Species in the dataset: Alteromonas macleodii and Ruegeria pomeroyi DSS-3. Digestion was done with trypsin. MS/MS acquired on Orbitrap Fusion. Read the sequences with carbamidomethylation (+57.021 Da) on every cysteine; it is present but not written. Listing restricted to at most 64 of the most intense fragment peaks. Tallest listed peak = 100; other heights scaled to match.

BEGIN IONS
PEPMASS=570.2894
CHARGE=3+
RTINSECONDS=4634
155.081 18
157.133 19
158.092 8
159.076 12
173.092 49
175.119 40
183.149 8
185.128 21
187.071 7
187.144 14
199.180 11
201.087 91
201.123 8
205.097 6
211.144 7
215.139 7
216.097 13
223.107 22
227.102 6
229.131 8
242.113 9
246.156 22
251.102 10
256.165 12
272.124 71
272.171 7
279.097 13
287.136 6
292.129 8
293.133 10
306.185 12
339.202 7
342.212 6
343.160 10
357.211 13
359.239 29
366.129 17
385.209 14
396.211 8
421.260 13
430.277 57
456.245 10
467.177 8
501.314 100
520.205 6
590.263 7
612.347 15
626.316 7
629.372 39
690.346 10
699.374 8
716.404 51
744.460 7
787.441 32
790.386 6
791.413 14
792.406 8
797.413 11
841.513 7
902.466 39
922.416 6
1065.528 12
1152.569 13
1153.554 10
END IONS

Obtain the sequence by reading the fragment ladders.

The neutral mass is 1707.846 Da for the 3+ precursor at m/z 570.2894.

Take water plus a proton (19.018) as the start and read the y series from the C-terminus:
y1 175.119: +156.101 = R
y2 246.156: +71.037 = A
y3 359.239: +113.083 = L/I
y4 430.277: +71.038 = A
y5 501.314: +71.037 = A
y6 629.372: +128.058 = Q
y7 716.404: +87.032 = S
y8 787.441: +71.037 = A
y9 902.466: +115.025 = D
y10 1065.528: +163.062 = Y
y11 1152.569: +87.041 = S
What remains between the final y ion and the whole peptide (MH+)? 556.28 = a gap of unknown composition

Take a proton (1.007) as the start and read the b series from the N-terminus:
b2 201.087: +200.080 = perhaps A + E (order unknown)
b3 272.124: +71.037 = A
b4 385.209: +113.085 = L/I
b5 456.245: +71.036 = A
b? 922.416: +466.171 = a gap of unknown composition

Joining the ladders at b 456.245 and y 1152.569: 101.05 = T

Partial sequence: {200.080}ALATSYDASQAALAR. Any L could be I.

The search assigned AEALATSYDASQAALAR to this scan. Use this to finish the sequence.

AE accounts for the 200.080 gap (calc. 200.080).
Its calculated mass is 1707.843 Da, and the precursor gives 1707.846.

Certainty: confident
Assigned peaks:
ion	m/z
internal-AL-CO	157.133
y1-NH3	158.092
internal-AS	159.076
a2	173.092
y1	175.119
internal-AL	185.128
internal-DA	187.071
b2	201.087
internal-SQ	216.097
internal-SY-CO	223.107
y2-NH3	229.131
y2	246.156
internal-SY	251.102
internal-ALA	256.165
b3	272.124
internal-YD	279.097
internal-ASQ	287.136
y3-NH3	342.212
a4	357.211
y3	359.239
internal-SYD	366.129
b4	385.209
y4	430.277
b5	456.245
internal-TSYD	467.177
y5	501.314
y6-NH3	612.347
b7-H2O	626.316
y6	629.372
y7-NH3	699.374
y7	716.404
y8	787.441
y9	902.466
b9	922.416
y10	1065.528
y11	1152.569